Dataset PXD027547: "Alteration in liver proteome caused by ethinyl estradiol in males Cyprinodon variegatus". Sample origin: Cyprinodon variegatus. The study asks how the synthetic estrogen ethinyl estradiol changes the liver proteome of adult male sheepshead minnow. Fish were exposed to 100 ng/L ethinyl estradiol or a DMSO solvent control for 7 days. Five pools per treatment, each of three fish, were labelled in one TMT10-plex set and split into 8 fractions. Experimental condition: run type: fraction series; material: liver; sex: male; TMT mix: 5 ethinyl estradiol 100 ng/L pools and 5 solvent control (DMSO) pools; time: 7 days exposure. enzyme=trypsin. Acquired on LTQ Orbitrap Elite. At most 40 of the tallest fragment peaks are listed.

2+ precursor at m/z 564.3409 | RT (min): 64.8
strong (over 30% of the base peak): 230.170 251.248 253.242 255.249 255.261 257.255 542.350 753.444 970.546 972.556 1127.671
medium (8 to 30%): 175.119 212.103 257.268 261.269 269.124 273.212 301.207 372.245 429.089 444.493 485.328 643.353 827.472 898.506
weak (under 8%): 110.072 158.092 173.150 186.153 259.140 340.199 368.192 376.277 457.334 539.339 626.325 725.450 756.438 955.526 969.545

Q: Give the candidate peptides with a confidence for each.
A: (tmt)-AALGPNVTR
How sure: firm

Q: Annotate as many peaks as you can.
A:
y1-NH3: 158.09
y1: 175.12
cleaved tag: 230.17
y2-NH3: 259.14
GPN internal: 269.12
a1: 273.21
b1: 301.21
GPNV internal: 368.19
b2: 372.25
a3: 457.33
b3: 485.33
b4: 542.35
y6-NH3: 626.33
y6: 643.35
a6: 725.45
b6: 753.44
y7: 756.44
y8: 827.47
prec: 1127.67

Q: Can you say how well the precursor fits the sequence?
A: The calculated m/z comes out at 564.3403, for an error of +1.0 ppm.

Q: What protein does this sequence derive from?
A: Zinc finger CCCH domain-containing protein 15 (A0A3Q2D5K0), residues 239 to 247.

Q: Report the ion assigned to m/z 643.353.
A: m/z 643.353 represents y6, namely the last 6 residues (GPNVTR), charge 1+.